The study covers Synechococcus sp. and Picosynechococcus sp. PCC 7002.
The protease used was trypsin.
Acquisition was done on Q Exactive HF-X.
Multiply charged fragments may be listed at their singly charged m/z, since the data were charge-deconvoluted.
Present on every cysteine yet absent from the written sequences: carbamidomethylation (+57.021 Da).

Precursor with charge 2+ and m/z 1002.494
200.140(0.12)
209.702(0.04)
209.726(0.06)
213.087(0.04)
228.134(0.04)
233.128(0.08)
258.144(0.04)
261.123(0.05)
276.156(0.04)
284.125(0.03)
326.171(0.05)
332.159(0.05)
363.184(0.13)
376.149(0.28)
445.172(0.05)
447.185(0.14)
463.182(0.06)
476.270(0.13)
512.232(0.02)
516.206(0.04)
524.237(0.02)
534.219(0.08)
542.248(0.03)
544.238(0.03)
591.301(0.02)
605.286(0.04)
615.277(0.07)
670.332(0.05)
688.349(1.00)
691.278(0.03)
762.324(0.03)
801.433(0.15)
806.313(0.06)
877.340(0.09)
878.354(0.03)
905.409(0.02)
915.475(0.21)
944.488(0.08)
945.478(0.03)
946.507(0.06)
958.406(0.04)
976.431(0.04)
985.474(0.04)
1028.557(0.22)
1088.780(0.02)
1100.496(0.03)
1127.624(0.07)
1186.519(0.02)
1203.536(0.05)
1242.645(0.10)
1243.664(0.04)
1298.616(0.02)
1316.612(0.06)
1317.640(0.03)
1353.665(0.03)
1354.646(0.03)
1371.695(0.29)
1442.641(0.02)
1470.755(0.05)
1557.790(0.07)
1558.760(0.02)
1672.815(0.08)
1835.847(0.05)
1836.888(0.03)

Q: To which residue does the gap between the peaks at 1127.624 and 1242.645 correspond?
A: The gap is 115.021, which matches aspartate (D), residue mass 115.027.

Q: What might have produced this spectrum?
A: APYDSVEDVLNIPDLSEK
ID confidence: confident, 99%
Other candidates: none found

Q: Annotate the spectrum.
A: internal LN-CO = 200.140, internal PD = 213.087, internal LN = 228.134, internal PY-CO = 233.128, y2-H2O = 258.144, internal PY = 261.123, y2 = 276.156, internal IPD = 326.171, b3 = 332.159, y3 = 363.184, internal PYD = 376.149, b4 = 447.185, internal PYDS = 463.182, y4 = 476.270, b5-H2O = 516.206, b5 = 534.219, y5 = 591.301, b6-H2O = 615.277, y6-H2O = 670.332, y6 = 688.349, b7 = 762.324, y7 = 801.433, b8 = 877.340, y8 = 915.475, b9-H2O = 958.406, b9 = 976.431, y9 = 1028.557, y10 = 1127.624, b11-NH3 = 1186.519, b11 = 1203.536, y11 = 1242.645, b12-H2O = 1298.616, b12 = 1316.612, y12-H2O = 1353.665, y12 = 1371.695, y13 = 1470.755, y14 = 1557.790, y15 = 1672.815

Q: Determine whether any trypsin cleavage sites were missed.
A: Zero.